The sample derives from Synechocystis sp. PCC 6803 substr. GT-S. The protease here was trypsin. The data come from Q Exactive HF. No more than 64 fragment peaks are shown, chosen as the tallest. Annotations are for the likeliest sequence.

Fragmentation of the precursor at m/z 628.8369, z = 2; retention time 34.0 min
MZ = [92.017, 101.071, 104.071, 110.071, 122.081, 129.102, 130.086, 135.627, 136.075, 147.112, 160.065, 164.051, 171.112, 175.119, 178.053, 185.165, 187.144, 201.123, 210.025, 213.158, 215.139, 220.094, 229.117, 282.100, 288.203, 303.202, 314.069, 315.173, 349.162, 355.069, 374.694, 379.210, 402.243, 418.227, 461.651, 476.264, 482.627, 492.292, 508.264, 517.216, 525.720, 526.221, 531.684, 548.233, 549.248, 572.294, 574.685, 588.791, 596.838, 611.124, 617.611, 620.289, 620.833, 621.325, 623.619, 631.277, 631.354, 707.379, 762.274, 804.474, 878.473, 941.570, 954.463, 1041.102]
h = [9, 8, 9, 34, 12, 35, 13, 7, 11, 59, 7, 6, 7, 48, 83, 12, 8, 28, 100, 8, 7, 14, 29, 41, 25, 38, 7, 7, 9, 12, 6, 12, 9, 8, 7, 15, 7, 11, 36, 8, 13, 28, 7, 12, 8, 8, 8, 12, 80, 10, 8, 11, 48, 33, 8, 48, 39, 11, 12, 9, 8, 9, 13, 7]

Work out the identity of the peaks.
- 147.112: y1
- 303.202: y3
- 418.227: y4
- 878.473: y8
- 508.264: y9 2+
- 572.294: y11 2+
- 171.112: b2
- 379.210: b4
- 492.292: b5
- 954.463: b9
- 129.102: y1-H2O
- 130.086: y1-NH3
- 476.264: y9-CH4SO 2+
- 596.838: prec-CH4SO 2+
- 110.071: immonium H

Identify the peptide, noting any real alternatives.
{"LGAHLM[Oxidation]TVDGVK": "99%"}

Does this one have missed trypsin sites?
Missed cleavages: none.

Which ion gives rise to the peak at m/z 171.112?
Identity of m/z 171.112: b2 - the first 2 residues (LG), charge 1+.

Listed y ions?
y1, y3, y4, y8, y9 and y11.

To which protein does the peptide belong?
1,4-alpha-glucan branching enzyme GlgB (glgB, P52981), residues 129 to 140.